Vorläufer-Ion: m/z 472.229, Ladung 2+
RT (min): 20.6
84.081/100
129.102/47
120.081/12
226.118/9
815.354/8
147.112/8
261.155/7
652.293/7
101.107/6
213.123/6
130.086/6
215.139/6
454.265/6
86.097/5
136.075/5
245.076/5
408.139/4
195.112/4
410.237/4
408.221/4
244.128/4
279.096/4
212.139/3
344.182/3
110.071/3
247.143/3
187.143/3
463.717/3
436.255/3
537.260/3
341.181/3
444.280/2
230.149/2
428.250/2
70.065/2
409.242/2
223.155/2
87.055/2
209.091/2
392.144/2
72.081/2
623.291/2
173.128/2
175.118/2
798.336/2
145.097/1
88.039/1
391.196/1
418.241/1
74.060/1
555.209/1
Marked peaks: 147.112 y1+ +K | 261.155 y2+ +N | 408.221 y3+ +F | 537.260 y4+ +E | 652.293 y5+ +D | 815.354 y6+ +Y | 129.102 y1-H2O+ | 130.086 y1-NH3+ | 244.128 y2-NH3+ | 391.196 y3-NH3+ | 798.336 y6-NH3+ | 101.107 a1+ | 463.717 precursor-NH3++ | 392.144 internal DEF | 408.139 internal YDE | 555.209 internal YDEF | 84.081 imm. K-NH3 | 87.055 imm. N | 88.039 imm. D | 120.081 imm. F | 136.075 imm. Y
Candidate: KYDEFNK 0.99
Calculated mass: 942.4447 Da | Explained intensity: 71% | Protein's organism: Mytilus edulis | Residues whose order the peaks leave open: none

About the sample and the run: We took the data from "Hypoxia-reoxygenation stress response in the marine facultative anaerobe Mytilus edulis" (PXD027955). The sample analysed here came from Mytilus edulis. Sample details: material: digestive gland mitochondria; extract: phosphoprotein enrichment; treatment: hypoxia-reoxygenation (10 min anoxia, 15 min reoxygenation). Digestion protease: trypsin. Spectra from Q Exactive.